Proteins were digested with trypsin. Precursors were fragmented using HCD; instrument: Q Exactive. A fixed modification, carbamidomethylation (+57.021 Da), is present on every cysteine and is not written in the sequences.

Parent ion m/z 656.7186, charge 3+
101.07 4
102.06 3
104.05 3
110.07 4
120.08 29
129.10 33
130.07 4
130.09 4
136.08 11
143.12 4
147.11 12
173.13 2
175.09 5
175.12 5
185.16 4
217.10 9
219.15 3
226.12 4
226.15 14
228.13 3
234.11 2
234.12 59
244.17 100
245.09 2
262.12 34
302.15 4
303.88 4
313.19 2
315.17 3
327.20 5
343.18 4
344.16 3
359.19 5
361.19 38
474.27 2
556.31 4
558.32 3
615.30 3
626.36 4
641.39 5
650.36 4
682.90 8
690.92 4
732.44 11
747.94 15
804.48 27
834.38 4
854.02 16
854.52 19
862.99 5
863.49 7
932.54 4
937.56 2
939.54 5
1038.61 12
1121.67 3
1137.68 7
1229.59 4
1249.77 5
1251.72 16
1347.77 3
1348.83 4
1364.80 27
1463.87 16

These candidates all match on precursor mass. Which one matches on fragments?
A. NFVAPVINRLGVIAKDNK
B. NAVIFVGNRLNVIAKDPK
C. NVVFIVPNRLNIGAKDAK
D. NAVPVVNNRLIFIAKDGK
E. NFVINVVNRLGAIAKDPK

Best fit: E

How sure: firm
Annotation:
m/z 244.17: y2
m/z 234.12: a2
m/z 361.19: b3
m/z 262.12: b2
m/z 129.10: y1-18
m/z 120.08: immonium F
m/z 804.48: y15^2+
m/z 854.52: y16^2+ 13C
m/z 854.02: y16^2+
m/z 747.94: y14^2+
m/z 226.15: y2-18
m/z 147.11: y1
m/z 863.49: b16^2+ 13C
m/z 862.99: b16^2+
m/z 359.19: y3
m/z 641.39: y12^2+
m/z 327.20: y6-18^2+
m/z 130.09: y1-17
m/z 343.18: b3-18
m/z 690.92: y13^2+
m/z 558.32: y5
m/z 315.17: int. AKD
m/z 344.16: b3-17
m/z 228.13: int. IN
m/z 313.19: int. NVV
m/z 474.27: b4
m/z 245.09: b2-17